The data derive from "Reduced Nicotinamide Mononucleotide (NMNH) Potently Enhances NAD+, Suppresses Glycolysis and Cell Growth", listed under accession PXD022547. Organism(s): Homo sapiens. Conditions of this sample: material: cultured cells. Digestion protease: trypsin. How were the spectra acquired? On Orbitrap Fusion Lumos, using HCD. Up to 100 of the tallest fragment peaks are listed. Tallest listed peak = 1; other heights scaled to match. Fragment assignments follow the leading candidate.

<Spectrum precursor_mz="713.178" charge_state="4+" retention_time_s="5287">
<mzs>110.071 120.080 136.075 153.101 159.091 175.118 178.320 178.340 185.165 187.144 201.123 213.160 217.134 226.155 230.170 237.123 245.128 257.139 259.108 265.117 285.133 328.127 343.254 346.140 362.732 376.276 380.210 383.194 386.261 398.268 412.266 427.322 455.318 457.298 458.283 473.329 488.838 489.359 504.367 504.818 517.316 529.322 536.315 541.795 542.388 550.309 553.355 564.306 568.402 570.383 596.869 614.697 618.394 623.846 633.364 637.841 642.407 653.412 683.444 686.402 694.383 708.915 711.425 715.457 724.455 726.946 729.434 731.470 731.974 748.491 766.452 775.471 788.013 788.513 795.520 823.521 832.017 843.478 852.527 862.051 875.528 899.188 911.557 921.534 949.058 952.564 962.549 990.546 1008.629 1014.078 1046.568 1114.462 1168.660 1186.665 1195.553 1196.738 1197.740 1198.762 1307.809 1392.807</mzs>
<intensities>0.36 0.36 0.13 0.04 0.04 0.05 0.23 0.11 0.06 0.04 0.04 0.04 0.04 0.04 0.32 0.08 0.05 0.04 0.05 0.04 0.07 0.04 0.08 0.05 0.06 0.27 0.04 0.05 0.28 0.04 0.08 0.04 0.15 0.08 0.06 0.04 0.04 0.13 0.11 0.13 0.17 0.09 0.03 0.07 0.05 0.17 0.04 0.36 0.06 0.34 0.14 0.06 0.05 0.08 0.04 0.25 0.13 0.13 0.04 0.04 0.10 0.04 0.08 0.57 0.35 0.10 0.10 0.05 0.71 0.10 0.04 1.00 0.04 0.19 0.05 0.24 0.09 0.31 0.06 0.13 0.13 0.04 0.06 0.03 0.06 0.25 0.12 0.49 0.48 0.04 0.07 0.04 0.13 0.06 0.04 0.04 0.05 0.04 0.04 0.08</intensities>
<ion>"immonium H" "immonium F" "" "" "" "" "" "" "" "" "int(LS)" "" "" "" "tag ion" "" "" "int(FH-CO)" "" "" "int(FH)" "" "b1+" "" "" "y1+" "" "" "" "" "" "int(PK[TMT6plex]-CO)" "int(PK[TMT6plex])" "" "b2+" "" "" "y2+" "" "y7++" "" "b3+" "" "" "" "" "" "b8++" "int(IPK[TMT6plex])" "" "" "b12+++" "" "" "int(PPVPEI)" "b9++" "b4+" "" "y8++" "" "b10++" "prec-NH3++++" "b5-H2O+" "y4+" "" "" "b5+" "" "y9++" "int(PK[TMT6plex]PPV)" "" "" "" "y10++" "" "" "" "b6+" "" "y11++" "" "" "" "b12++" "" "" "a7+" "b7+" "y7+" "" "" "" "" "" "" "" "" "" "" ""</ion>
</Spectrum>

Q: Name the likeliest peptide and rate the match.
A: [TMT6plex]-LDALSNFHFIPK[TMT6plex]PPVPEIK[TMT6plex]
How sure: 0.99
Close rivals: -

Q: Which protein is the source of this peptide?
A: U3 small nucleolar ribonucleoprotein protein MPP10 (MPHOSPH10, O00566), residues 507 to 525.

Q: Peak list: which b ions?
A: b1, b2, b3, b4, b5, b6, b7, b8, b9, b10 and b12.